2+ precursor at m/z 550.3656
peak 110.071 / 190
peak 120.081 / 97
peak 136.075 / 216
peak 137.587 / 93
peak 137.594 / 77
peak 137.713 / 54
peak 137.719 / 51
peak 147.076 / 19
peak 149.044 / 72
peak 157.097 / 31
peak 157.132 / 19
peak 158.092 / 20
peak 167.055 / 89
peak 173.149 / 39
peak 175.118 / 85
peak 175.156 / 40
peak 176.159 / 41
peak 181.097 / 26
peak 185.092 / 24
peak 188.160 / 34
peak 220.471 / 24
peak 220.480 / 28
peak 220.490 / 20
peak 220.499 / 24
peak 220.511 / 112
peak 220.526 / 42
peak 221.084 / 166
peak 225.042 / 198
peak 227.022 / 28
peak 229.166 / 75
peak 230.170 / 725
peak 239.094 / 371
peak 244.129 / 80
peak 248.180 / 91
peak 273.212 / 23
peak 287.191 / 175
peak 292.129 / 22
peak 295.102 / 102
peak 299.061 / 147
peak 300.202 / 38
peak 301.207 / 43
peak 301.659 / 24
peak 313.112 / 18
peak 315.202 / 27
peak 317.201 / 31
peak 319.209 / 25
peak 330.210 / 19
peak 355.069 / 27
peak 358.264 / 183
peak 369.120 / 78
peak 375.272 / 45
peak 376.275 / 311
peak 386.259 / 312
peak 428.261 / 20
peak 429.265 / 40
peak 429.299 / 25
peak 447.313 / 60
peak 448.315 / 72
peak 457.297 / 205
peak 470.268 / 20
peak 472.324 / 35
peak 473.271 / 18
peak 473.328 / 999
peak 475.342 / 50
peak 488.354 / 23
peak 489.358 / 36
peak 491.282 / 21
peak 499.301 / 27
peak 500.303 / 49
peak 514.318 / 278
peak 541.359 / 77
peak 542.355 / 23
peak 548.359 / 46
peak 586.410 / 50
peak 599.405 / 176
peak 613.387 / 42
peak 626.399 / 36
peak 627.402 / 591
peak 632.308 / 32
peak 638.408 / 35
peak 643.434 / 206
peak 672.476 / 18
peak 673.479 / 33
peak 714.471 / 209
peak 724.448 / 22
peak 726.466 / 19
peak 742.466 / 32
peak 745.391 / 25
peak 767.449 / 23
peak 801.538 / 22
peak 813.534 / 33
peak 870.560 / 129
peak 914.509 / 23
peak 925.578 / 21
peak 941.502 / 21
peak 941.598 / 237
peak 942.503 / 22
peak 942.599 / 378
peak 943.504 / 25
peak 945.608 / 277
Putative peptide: [TMT6plex]-GVAGLPK[TMT6plex]
Assignment confidence: 0.99
Elemental formula: C45[13C]8H92N10[15N]2O12 | Precursor mass error: -0.0 ppm | Cleavages seen: 6 of 6 | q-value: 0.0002 | Precursor neutral mass: 1098.717 Da | Order not fixed by the main ion series: none
Assigned peaks:
m/z 376.275: y(1)
m/z 473.328: y(2)
m/z 586.410: y(3)
m/z 643.434: y(4)
m/z 714.471: y(5)
m/z 813.534: y(6)
m/z 287.191: b(1)
m/z 386.259: b(2)
m/z 457.297: b(3)
m/z 514.318: b(4)
m/z 627.402: b(5)
m/z 724.448: b(6)
m/z 358.264: a(2)
m/z 429.299: a(3)
m/z 599.405: a(5)
m/z 541.359: parent-H2O^2
m/z 230.170: intact tag

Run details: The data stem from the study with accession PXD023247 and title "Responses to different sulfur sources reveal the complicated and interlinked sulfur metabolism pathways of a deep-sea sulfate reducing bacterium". The biological source of the sample is Oceanidesulfovibrio marinus. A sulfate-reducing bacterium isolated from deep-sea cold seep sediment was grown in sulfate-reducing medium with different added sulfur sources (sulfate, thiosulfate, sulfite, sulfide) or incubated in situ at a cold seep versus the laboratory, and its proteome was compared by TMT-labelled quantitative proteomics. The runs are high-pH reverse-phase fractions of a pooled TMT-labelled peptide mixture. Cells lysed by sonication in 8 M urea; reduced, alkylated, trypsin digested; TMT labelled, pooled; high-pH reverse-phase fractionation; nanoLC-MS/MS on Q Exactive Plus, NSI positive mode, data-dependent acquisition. Sample details: run type: fraction series; strain: CS1; material: cells. Peptides were generated by digestion with trypsin. Instrument: Q Exactive Plus, HCD.